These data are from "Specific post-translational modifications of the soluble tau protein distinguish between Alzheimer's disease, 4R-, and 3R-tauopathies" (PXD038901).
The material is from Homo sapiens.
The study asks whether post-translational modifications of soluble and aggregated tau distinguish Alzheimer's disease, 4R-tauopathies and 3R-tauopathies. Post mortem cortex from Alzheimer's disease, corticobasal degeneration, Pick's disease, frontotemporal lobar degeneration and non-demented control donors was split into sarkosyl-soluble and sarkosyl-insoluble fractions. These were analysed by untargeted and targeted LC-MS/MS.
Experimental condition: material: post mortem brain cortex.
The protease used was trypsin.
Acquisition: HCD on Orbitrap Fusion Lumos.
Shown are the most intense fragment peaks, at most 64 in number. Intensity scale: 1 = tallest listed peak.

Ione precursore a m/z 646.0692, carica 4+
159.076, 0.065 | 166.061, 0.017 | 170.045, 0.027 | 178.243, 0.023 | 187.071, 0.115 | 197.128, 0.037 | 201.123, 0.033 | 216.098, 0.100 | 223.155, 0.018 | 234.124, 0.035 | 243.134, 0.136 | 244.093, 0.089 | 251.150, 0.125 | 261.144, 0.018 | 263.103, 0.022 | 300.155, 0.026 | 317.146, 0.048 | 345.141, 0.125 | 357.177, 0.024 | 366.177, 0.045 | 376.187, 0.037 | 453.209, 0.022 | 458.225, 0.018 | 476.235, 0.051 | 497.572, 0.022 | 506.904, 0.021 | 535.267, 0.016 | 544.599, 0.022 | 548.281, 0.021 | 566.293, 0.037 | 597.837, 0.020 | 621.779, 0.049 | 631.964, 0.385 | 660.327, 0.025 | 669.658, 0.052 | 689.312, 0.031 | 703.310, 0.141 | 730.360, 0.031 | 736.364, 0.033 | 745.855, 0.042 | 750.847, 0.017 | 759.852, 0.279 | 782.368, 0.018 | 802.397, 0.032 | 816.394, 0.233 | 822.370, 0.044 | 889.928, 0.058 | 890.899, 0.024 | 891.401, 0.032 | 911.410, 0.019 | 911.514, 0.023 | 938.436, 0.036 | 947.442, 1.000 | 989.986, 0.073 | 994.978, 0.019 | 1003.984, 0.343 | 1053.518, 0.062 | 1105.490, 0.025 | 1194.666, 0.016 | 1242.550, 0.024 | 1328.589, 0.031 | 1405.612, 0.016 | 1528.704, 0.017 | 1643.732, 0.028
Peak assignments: 261.144 = y2+ +EL, 476.235 = y5+ +TGG, 251.150 = b2+ +LH, 366.177 = b3+ +D, 453.209 = b4+ +S, 566.293 = b5+ +I, 782.368 = b7+ +SE, 911.410 = b8+ +E, 1105.490 = b10+ +GH, 1242.550 = b11+ +H, 621.779 = b11++, 1405.612 = b12+ +Y, 703.310 = b12++, 759.852 = b13++ +L, 506.904 = b13+++, 816.394 = b14++ +I, 544.599 = b14+++, 889.928 = b15++ +F, 947.442 = b16++ +D, 631.964 = b16+++, 1003.984 = b17++ +L, 669.658 = b17+++, 1053.518 = b18++ +V, 736.364 = b19+++ +T, 243.134 = y2-H2O+, 300.155 = y3-H2O+, 357.177 = y4-H2O+, 458.225 = y5-H2O+, 548.281 = b5-H2O+, 750.847 = b13-H2O++, 938.436 = b16-H2O++, 994.978 = b17-H2O++, 223.155 = a2+, 159.076 = internal TG, 187.071 = internal EG, 201.123 = internal SI, 216.098 = internal TGG, 244.093 = internal GGE, 263.103 = internal FD, 345.141 = internal TGGE, 376.187 = internal IFD
What it could be:
1. LHDSISEEGHHYLIFDLVTGGEL (confidence 0.99)
PTMs: none | Matched intensity: 85% | Backbone bonds with an ion: 17 of 22 | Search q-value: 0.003 | Protein: Calcium/calmodulin-dependent protein kinase type II subunit alpha (CAMK2A, Q9UQM7) | Location: 75-97 | Protein's organism: Homo sapiens | Observed mass: 2580.248 Da | Termini: one end was not made by the enzyme | Order taken from the database: L1-H2, S6-E7, G9-H10, E22-L23